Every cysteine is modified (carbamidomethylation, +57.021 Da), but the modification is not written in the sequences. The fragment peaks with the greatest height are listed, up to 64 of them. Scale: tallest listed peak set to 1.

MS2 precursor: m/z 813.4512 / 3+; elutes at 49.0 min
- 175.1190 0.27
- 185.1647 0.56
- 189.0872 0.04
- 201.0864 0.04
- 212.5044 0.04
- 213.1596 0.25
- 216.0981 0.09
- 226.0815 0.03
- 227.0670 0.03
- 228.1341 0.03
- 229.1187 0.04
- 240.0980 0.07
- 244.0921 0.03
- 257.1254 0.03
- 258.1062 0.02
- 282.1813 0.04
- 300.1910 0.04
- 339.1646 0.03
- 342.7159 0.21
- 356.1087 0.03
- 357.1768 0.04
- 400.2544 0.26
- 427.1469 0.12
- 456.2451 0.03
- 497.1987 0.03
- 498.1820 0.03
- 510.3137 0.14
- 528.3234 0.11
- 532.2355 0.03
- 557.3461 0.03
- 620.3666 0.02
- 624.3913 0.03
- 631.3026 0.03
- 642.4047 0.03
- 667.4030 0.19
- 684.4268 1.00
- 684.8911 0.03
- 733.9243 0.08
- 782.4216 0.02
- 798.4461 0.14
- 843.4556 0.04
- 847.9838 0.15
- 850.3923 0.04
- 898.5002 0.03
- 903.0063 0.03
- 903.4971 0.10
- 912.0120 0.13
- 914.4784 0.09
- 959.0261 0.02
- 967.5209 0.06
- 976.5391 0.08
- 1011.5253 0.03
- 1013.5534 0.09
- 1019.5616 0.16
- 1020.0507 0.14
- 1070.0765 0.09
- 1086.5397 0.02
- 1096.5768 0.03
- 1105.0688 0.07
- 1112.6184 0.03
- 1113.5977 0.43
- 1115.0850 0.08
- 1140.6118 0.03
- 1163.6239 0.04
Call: IVSTSQQVEVQVLEVDPQKRR
How sure: confident
Mods: none | Elemental formula: C104H180N32O35 | Theoretical neutral mass: 2437.3289 Da | Mass error: +1.2 ppm | Matched intensity: 72% | Cleavages seen: 10 of 20
Ion assignments: 684.4268 -> y5+, 185.1647 -> a2+, 1113.5977 -> y19++, 175.1190 -> y1+, 213.1596 -> b2+, 342.7159 -> y5++, 667.4030 -> y5-NH3+, 1019.5616 -> y17++, 847.9838 -> y14++, 798.4461 -> y13++, 510.3137 -> PQKR internal, 912.0120 -> y15++, 903.4971 -> y15-NH3++, 1070.0765 -> y18++, 216.0981 -> SQ internal, 733.9243 -> y12++, 1105.0688 -> y19-NH3++, 967.5209 -> y16-NH3++, 357.1768 -> QVE internal, 282.1813 -> b3-H2O+, 300.1910 -> b3+, 229.1187 -> VE internal, 189.0872 -> ST internal, 843.4556 -> b8+, 456.2451 -> QVEV internal, 257.1254 -> QQ internal, 228.1341 -> QV internal, 339.1646 -> QVE-H2O internal, 903.0063 -> y15-H2O++, 782.4216 -> y6-NH3+, 620.3666 -> y10++

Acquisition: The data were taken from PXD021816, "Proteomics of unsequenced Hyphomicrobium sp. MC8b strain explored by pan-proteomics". The analysed material came from Hyphomicrobium sp. MC8b. The sample: strain: MC8b; material: cells; medium: mineral minimal medium; time: exponential phase; genome: PRJEB40967. Protein digestion was performed with trypsin. Source instrument: Q Exactive HF.